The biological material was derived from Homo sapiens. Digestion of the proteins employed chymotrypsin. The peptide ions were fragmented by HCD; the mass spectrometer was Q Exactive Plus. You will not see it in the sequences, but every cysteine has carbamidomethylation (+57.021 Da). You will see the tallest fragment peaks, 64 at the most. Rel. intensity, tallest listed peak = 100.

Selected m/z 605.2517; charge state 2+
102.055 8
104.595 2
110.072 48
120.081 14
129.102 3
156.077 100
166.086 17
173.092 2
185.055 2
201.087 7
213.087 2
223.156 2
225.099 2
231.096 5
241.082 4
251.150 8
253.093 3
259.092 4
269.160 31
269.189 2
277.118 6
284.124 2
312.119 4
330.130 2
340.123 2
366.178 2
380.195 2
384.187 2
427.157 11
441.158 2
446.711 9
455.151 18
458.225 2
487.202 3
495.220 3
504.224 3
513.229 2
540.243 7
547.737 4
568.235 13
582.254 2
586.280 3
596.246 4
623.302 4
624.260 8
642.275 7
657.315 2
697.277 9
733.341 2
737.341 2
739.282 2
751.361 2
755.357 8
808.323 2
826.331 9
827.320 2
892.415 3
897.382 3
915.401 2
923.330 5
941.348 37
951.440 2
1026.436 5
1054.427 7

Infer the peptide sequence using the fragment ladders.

Precursor neutral mass is 1208.489 Da (m/z 605.2517, charge state 2+).

y ladder, read from the C-terminal end, beginning with water plus a proton (19.018):
y1 156.077: +137.059 = H
y2 269.160: +113.083 = L/I
y3 384.187: +115.027 = D
y4 513.229: +129.042 = E
y5 642.275: +129.046 = E
y6 755.357: +113.082 = L/I
y7 892.415: +137.058 = H
What is left from the last y ion to MH+: 317.08 = residues not identified by this step

b series, reading in from the N-terminus, initial value a proton (1.007):
b? 455.151: +454.144 = residues not identified by this step
b? 568.235: +113.084 = L/I
b? 697.277: +129.042 = E
b? 941.348: +244.071 = tentatively D + E, or M(+15.99) + P, order unknown
b? 1054.427: +113.079 = L/I
Subtracting water and the last b ion from MH+: 137.06 = H

Together the steps give <317.08>HLEEDLH, with each open stretch written as its mass. L is written for L/I.

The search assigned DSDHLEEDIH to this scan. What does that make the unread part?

DSD weighs 317.086, for the gap of 317.08.
Calculated mass 1208.495 Da; observed 1208.489 Da.

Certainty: high
Peak annotations:
y1: 156.08
imm(H): 110.07
b8: 941.35
y2: 269.16
b4: 455.15
b5: 568.24
a4: 427.16
b6: 697.28
y7^2+: 446.71
y6: 755.36
y2-H2O: 251.15
imm(E): 102.06
y5-H2O: 624.26
b9: 1054.43
a5: 540.24
y5: 642.28
b8-H2O: 923.33
int. EE-CO: 231.10
a9: 1026.44
int. EE: 259.09
y9^2+: 547.74
int. EE-H2O: 241.08
parent-H2O^2+: 596.25
int. DH: 253.09
y4-H2O: 495.22
int. LEED: 487.20
y7: 892.42
y8^2+: 504.22
y3: 384.19
y6-H2O: 737.34
y4: 513.23
b2-H2O: 185.06
int. SDH: 340.12
y3-H2O: 366.18
int. DH-CO: 225.10
int. HLE: 380.20